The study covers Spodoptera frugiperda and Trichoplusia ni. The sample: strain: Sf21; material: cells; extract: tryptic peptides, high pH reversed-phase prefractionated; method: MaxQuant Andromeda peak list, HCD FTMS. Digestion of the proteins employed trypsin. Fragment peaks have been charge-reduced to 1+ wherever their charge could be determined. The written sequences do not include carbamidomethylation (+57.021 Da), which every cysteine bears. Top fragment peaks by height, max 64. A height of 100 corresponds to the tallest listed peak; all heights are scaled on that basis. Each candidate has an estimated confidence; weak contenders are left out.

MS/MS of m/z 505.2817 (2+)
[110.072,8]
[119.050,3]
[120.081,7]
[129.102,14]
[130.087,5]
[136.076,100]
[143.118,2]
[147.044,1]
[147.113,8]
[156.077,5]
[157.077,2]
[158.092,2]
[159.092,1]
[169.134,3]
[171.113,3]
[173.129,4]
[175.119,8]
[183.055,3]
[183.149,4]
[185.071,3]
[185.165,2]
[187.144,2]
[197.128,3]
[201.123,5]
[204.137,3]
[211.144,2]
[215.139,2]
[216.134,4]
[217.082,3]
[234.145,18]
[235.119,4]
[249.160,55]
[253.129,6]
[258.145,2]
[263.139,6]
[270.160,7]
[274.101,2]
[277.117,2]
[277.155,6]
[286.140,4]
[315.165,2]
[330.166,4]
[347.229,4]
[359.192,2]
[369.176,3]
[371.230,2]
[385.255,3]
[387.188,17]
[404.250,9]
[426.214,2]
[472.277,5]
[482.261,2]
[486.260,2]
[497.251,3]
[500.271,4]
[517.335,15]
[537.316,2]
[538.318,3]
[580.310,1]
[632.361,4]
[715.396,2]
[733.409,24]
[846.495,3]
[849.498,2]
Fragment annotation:
- y1 +K, 147.113
- y2 +S, 234.145
- y3 +I, 347.229
- y4 +G, 404.250
- y5 +L, 517.335
- y6 +D, 632.361
- y7 +T, 733.409
- y8 +I, 846.495
- b2 +YI, 277.155
- y1-H2O, 129.102
- y1-NH3, 130.087
- y2-H2O, 216.134
- y7-H2O, 715.396
- a2, 249.160
- LG-CO internal, 143.118
- LG internal, 171.113
- IS-CO internal, 173.129
- IT-CO internal, 187.144
- IT-H2O internal, 197.128
- IS internal, 201.123
- IT internal, 215.139
- TD internal, 217.082
- GIS internal, 258.145
- DLG internal, 286.140
- ITD internal, 330.166
- LGIS internal, 371.230
- TDLG internal, 387.188
- immonium Y, 136.076
First choice: YITDLGISK - 0.99
Molecular formula: C46H76N10O15
Theoretical neutral mass: 1008.5492 Da
Mass error: -0.3 ppm
Share of listed intensity explained: 73%
Cleavages seen: 8 of 8
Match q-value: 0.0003
Observed mass: 1008.549 Da